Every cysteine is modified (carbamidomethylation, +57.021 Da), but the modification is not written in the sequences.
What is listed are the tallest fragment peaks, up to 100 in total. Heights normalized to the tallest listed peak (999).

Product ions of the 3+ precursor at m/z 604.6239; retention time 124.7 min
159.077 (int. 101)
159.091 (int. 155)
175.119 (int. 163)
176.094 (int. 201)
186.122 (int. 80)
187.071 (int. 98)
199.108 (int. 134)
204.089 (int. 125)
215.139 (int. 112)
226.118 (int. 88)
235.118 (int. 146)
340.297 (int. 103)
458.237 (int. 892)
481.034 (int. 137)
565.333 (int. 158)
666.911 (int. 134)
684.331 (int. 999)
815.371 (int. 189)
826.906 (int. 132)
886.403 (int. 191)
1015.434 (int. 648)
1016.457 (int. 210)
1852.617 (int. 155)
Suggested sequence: ERLDWDAEIPEPGER (highly likely, 90%)
Modifications: none
Formula: C78H118N22O28
Mass error: +0.7 ppm
Intensity explained: 64%
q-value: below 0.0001
Assignments:
| m/z | ion |
|---|---|
| 175.12 | y1 |
| 458.24 | y4 |
| 684.33 | y6 |
| 815.37 | b6 |
| 886.40 | b7 |
| 1015.43 | b8 |
| 159.08 | DA-CO internal |
| 187.07 | DA internal |
| 159.09 | immonium W |

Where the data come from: The biological material was derived from Pseudomonas aeruginosa PAO1. Conditions of this sample: material: cells; medium: M9 minimal medium; time: 16 h (mid-log phase). enzyme=trypsin. Mass spectrometer: Q Exactive.